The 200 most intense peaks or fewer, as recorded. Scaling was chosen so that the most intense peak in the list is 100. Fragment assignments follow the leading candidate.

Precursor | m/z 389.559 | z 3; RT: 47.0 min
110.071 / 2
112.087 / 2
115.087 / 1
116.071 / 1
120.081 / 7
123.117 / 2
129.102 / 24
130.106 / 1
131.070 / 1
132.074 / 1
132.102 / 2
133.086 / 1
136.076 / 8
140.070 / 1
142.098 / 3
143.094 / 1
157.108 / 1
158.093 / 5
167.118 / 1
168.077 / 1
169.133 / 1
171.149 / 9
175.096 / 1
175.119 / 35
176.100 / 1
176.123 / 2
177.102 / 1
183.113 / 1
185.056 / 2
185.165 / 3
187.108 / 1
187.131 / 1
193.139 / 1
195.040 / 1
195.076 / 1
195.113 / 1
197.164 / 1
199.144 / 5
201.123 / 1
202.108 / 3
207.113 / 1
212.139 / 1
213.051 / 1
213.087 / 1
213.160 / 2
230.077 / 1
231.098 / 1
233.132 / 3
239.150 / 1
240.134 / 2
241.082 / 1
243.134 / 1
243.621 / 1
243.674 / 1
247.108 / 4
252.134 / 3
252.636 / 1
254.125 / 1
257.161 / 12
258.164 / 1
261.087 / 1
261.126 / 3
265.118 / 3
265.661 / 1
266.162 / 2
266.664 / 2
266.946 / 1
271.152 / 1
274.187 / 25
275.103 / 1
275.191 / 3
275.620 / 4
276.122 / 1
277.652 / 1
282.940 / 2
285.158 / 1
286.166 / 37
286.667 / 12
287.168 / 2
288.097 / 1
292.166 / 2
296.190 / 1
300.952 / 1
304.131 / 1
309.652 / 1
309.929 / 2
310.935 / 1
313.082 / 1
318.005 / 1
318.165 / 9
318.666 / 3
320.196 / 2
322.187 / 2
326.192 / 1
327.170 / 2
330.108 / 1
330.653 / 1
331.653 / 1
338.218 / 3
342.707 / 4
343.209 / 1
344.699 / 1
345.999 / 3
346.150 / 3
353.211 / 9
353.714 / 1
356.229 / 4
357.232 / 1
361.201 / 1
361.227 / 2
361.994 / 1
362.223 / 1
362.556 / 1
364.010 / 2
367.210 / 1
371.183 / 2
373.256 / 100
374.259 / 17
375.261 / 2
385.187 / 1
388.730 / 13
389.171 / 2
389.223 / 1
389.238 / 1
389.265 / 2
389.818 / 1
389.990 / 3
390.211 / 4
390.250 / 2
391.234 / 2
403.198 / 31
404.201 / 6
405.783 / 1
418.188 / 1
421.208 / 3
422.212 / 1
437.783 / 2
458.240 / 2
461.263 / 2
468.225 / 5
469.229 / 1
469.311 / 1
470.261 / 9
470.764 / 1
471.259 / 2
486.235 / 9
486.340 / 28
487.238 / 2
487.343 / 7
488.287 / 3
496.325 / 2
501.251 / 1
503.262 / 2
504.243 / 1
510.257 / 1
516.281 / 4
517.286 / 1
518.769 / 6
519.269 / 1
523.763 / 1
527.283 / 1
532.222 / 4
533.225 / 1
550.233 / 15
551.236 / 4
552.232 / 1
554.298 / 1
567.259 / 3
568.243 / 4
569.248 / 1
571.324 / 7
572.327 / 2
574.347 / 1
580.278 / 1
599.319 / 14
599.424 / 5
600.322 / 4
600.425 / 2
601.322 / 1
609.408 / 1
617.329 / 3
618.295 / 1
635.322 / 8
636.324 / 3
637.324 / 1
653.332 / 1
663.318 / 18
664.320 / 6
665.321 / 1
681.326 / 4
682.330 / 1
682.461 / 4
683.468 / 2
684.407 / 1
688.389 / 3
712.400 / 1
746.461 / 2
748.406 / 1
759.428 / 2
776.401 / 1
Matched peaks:
373.256,y3
175.119,y1
403.198,b3-H2O
486.340,y4
274.187,y2
663.318,b5-H2O
374.259,y3 M+1
550.233,b4-H2O
257.161,y2-NH3
171.149,int. VV-CO
136.076,immonium Y
487.343,y4 M+1
664.320,b5-H2O M+1
404.201,b3-H2O M+1
199.144,int. VV
158.093,y1-NH3
599.424,y5
568.243,b4
356.229,y3-NH3
551.236,b4-H2O M+1
681.326,b5
275.620,b4-H2O++
682.461,y6-CH4SO
265.118,a2
261.126,int. M[+15.9949]I
275.191,y2 M+1
421.208,b3
185.165,int. LV-CO
233.132,int. M[+15.9949]I-CO
617.329,b5-CH4SO
213.160,int. LV
176.123,y1 M+1
112.087,immonium R-NH3
683.468,y6-CH4SO M+1
746.461,y6
375.261,y3 M+2
292.166,int. YK
437.783,y7++
600.425,y5 M+1
504.243,b4-CH4SO
665.321,b5-H2O M+2
653.332,a5
276.122,b4-H2O++ M+1
258.164,y2-NH3 M+1
389.223,int. KM[+15.9949]I
157.108,y1-H2O
187.131,y3++
569.248,b4 M+1
682.330,b5 M+1
275.103,b2-H2O
405.783,y7-CH4SO++
422.212,b3 M+1
243.674,y4++
469.311,y4-NH3
357.232,y3-NH3 M+1
776.401,b6-H2O
Best hit: EYKM[+15.9949]ILVVR
Reliability: 99%
Chemical formula: C53H91N13O14S; Intensity explained: 53%; Backbone bonds with an ion: 7 of 8; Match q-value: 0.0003; Source protein: Peptidyl-tRNA hydrolase 2, mitochondrial (PTRH2, Q9Y3E5); Taxon: Homo sapiens

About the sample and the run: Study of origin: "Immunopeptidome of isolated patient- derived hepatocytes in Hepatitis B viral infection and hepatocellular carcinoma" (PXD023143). The sample material stems from Homo sapiens. The sample: extract: HLA-I bound peptides (immunoprecipitation). Was there a digestion step? No, the peptides were measured without protease treatment. Peptides were fragmented with HCD and the spectra were recorded on Orbitrap Fusion Lumos.